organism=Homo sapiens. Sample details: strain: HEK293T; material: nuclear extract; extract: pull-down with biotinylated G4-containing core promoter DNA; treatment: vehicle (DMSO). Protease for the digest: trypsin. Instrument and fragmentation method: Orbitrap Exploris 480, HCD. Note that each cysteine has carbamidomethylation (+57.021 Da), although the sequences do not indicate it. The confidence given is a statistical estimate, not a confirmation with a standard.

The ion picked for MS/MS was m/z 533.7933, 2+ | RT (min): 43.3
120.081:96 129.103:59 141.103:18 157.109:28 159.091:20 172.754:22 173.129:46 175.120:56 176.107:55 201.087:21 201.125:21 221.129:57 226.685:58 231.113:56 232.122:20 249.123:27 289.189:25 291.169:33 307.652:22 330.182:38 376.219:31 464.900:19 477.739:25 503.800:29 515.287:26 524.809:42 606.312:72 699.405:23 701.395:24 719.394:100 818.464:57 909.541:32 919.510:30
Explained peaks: [(120.081, "F immonium"), (129.103, "y1-H2O"), (201.125, "y2-NH3"), (221.129, "a2"), (231.113, "b2-H2O"), (249.123, "b2"), (289.189, "y3"), (330.182, "b3-H2O"), (376.219, "y4"), (606.312, "y6"), (719.394, "y7"), (818.464, "y8"), (919.510, "y9")]
Suggested sequence: FTVLTESAAK
Probability correct: 99%
Modified residues: none | Calculated mass: 1065.5706 Da | Error: +1.3 ppm | Intensity explained: 52% | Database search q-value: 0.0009 | Protein: Neurofilament light polypeptide (NEFL, P07196) | Protein positions: 284-293 | Precursor neutral mass: 1065.572 Da | Order not fixed by the main ion series: T5-E6, A8-K10